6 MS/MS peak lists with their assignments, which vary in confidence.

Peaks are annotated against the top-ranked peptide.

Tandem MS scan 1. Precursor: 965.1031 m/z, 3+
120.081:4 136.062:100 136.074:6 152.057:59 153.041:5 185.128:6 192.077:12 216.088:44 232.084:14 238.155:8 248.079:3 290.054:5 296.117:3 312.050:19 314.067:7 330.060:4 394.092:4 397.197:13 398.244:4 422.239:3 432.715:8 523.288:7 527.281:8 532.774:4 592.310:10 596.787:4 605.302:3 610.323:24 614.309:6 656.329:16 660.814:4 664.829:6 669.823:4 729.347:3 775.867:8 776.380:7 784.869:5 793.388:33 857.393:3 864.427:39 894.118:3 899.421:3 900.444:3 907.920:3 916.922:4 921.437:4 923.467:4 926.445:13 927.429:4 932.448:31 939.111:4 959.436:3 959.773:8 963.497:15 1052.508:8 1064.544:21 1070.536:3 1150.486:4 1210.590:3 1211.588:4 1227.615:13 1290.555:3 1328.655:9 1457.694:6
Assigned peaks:
864.427 y7
793.388 y6
932.448 parent-H3PO4(3+)
610.323 b6
1064.544 y9
656.329 y5
963.497 y8
1227.615 y10
397.197 y6(2+)
592.310 b6-H2O
1328.655 y11
432.715 y7(2+)
238.155 b2
1052.508 b10-H3PO4
527.281 y4
959.773 parent-NH3(3+) isotope
523.288 b5
614.309 y10(2+)
185.128 y1
136.074 imm. Y
664.829 y11(2+)
1457.694 y12
784.869 b15-H3PO4(2+)
120.081 imm. F
923.467 b9-H3PO4
916.922 b17-H3PO4(2+)
398.244 y3
1150.486 b10
1211.588 b12-H3PO4 isotope
532.774 y9(2+)
669.823 b13-H3PO4(2+)
729.347 y12(2+)
1290.555 b12-H2O
422.239 b4
605.302 y10-H2O(2+)
959.436 parent-NH3(3+)
1210.590 b12-H3PO4
Proposed peptide: R(+10)APSTSPS(ph)FEGTQETYTVAHEENVR(+10)
P(correct): 80%
Other possibilities: R(+10)APSTS(ph)PSFEGTQETYTVAHEENVR(+10) 20%
These differ only in where the modification sits.
Protein match: MAPK regulated corepressor interacting protein 2 (MCRIP2, Q9BUT9); Residues: 75-99; Observed mass: 2892.287 Da

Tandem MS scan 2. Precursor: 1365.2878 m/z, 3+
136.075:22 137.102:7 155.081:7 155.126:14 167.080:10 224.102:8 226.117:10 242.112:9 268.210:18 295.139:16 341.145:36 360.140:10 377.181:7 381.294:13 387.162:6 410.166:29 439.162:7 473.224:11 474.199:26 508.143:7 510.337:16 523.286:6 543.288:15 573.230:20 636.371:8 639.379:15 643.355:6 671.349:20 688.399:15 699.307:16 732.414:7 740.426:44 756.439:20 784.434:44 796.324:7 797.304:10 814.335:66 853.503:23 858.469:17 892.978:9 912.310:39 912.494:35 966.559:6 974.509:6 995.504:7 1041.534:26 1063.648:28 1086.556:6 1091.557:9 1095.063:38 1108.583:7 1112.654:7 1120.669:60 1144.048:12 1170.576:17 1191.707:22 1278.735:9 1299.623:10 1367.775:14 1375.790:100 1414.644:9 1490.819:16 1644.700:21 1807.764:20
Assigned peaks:
1375.790 y13
814.335 b13-NH3(2+)
1120.669 y10
784.434 b6
740.426 y6
1095.063 y21-H3PO4(2+)
341.145 PQD internal
912.494 b7
1063.648 y9
1041.534 b8
853.503 y7
1191.707 y11
136.075 imm. Y
1644.700 b13
756.439 a6
1807.764 b14
671.349 b5
268.210 y2
858.469 y16(2+)
1170.576 b9
1490.819 y14
510.337 y4
699.307 b11-NH3(2+)
688.399 y13(2+)
543.288 b4
639.379 y5
155.126 y1
381.294 y3
1144.048 y21(2+)
473.224 LTEE internal
1299.623 b10
226.117 PQ internal
360.140 TEE internal
892.978 y17-H3PO4(2+)
1278.735 y12
1414.644 b11
242.112 PGS internal
224.102 PGS-H2O internal
155.081 PG internal
377.181 TFQ internal
508.143 S(ph)PQD internal
523.286 PSAGPL internal
974.509 y18-H3PO4(2+)
643.355 a5
Proposed peptide: R(+10)TFQQIQEEEDDDYPGSYS(ph)PQDPSAGPLLTEELIK(+8)
P(correct): 95%
Other possibilities: none found
Monoisotopic mass: 4092.8484 Da; Precursor error: -1.7 ppm; Cleavages seen: 24 of 34; Protein match: Regulation of nuclear pre-mRNA domain-containing protein 1B (RPRD1B, Q9NQG5); Residues: 148-182; Observed mass: 4092.842 Da

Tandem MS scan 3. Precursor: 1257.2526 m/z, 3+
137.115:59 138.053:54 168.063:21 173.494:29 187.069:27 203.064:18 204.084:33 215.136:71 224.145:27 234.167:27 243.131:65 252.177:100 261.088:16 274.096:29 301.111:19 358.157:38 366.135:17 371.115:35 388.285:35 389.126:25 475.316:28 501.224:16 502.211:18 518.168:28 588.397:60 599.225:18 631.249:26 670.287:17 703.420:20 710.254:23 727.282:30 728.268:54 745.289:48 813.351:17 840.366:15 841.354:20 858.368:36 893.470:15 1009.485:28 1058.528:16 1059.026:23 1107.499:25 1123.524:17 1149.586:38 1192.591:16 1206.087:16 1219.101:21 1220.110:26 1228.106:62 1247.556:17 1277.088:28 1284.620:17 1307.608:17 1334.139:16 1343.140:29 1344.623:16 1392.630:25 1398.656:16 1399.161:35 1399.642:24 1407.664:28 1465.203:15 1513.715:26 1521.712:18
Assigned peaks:
252.177 y2
215.136 a2
243.131 b2
1228.106 y21-H3PO4(2+)
588.397 y5
137.115 y1-H2O
728.268 b7-NH3
745.289 b7
1149.586 y10-H3PO4
358.157 b3
858.368 b8
388.285 y3
727.282 b7-H2O
1343.140 y23-H3PO4(2+)
274.096 SGE internal
475.316 y4
1277.088 y21(2+)
1407.664 y24-H3PO4(2+)
224.145 SK(+8) internal
187.069 GE internal
234.167 y2-H2O
631.249 b6
1107.499 y18(2+)
389.126 EDSG internal
1059.026 y18-H3PO4(2+) isotope
841.354 b8-NH3
703.420 y6
301.111 GEN internal
502.211 b5
203.064 DS internal
1247.556 y10
670.287 PLESQD internal
1058.528 y18-H3PO4(2+)
840.366 b8-H2O
893.470 y15-H3PO4(2+)
Proposed peptide: IEDSGENLETEPLESQDR(+10)ELLDTS(ph)FEDLSK(+8)PK(+8)
P(correct): 80%
Other possibilities: IEDSGENLETEPLESQDR(+10)ELLDT(ph)SFEDLSK(+8)PK(+8) 20%
These differ only in where the modification sits.
Protein match: Ribonuclease P protein subunit p38 (RPP38, P78345); Residues: 212-243; Observed mass: 3768.736 Da

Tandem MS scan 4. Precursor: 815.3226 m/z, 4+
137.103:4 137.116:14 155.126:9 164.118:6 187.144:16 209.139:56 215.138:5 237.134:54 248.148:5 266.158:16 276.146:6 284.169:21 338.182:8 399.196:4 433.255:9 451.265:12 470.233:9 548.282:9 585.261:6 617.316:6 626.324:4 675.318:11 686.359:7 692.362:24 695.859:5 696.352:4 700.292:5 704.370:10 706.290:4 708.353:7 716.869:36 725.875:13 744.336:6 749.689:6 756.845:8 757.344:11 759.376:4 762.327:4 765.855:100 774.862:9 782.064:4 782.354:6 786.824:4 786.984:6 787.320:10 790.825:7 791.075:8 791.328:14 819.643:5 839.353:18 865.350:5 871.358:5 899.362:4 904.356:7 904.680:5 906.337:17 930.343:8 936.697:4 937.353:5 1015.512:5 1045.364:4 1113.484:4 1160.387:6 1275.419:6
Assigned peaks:
209.139 a2
237.134 b2
284.169 y2
906.337 y16(2+)
187.144 TL-CO internal
266.158 y2-H2O
137.116 y1-H2O
791.328 parent-H3PO4(4+) 2nd isotope
451.265 b4
675.318 b12-H3PO4(2+)
704.370 b7-H3PO4
155.126 y1
470.233 y4
433.255 b4-H2O
791.075 parent-H3PO4(4+) isotope
930.343 y8
338.182 b3
790.825 parent-H3PO4(4+)
1160.387 y10
585.261 y5
1275.419 y11
819.643 y21(3+)
700.292 y6
215.138 TL internal
1045.364 y9
399.196 y3
Proposed peptide: HVTLPSS(ph)PR(+10)SNT(ph)PMGDK(+8)DDDDDDDADEK(+8)
P(correct): 40%
Other possibilities: HVTLPSS(ph)PR(+10)S(ph)NTPMGDK(+8)DDDDDDDADEK(+8) 20%; HVTLPS(ph)SPR(+10)SNT(ph)PMGDK(+8)DDDDDDDADEK(+8) 15%; HVTLPS(ph)SPR(+10)S(ph)NTPMGDK(+8)DDDDDDDADEK(+8) 10%
These differ only in where the modification sits.
Protein match: E3 ubiquitin-protein ligase UBR4 (UBR4, Q5T4S7); Residues: 2713-2740; Observed mass: 3257.261 Da

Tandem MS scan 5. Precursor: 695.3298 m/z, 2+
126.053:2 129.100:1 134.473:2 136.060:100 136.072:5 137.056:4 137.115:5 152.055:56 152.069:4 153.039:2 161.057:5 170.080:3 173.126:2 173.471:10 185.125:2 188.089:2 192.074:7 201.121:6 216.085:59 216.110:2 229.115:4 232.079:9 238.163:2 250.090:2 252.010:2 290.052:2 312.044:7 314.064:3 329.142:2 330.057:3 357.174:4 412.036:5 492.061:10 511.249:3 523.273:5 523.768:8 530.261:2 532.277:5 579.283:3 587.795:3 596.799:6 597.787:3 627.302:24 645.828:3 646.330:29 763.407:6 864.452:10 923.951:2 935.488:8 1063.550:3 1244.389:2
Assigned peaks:
646.330 parent-H3PO4(2+)
627.302 y5-H3PO4
864.452 y7-H3PO4
935.488 y8-H3PO4
596.799 y10-H3PO4(2+)
763.407 y6-H3PO4
201.121 a2
532.277 y9-H3PO4(2+)
229.115 b2
357.174 b3
511.249 b5-H2O
1063.550 y9-H3PO4
530.261 y4-H3PO4
329.142 EQA internal
185.125 y1
Proposed peptide: VEQATK(+8)PS(ph)FER(+10)
P(correct): 99%
Other possibilities: none found
Monoisotopic mass: 1388.6456 Da; Precursor error: -0.4 ppm; Cleavages seen: 3 of 10; Protein match: RNA binding motif protein, X-linked-like-1 (RBMXL1, Q96E39); Residues: 81-91; Observed mass: 1388.645 Da

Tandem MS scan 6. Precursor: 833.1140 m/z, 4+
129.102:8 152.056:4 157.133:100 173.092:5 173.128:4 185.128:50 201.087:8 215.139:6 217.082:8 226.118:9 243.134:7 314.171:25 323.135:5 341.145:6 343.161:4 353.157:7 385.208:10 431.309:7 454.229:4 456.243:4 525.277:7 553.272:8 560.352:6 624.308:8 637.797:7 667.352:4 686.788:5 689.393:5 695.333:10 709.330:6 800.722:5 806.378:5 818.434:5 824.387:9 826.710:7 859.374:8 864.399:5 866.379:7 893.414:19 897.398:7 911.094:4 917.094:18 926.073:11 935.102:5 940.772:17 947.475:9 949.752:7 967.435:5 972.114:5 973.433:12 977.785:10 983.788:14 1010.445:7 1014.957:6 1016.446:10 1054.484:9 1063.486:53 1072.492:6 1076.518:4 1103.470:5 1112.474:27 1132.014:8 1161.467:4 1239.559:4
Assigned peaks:
157.133 a2
185.128 b2
1112.474 y18-H3PO4(2+)
314.171 b3
385.208 b4
947.475 y7
129.102 y1-H2O
201.087 EA internal
637.797 y10-H3PO4(2+)
243.134 LE internal
431.309 y3
353.157 SQH internal
215.139 LE-CO internal
560.352 y4
689.393 y5
818.434 y6
686.788 y10(2+)
173.092 EA-CO internal
1161.467 y18(2+)
1076.518 y8
456.243 b5
Proposed peptide: ALEAASLSQHPPSLC(cam)IS(ph)DS(ph)EEEEEERKK
P(correct): 50%
Other possibilities: ALEAASLSQHPPS(ph)LC(cam)ISDS(ph)EEEEEERKK 40%
These differ only in where the modification sits.
Protein match: Ribosomal RNA-processing protein 8 (RRP8, O43159); Residues: 46-73; Observed mass: 3328.427 Da

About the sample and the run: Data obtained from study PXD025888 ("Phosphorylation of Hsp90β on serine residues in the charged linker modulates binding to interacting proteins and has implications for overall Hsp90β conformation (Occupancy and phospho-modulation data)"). The analysed material came from Homo sapiens. Note that the instrument was Orbitrap Fusion.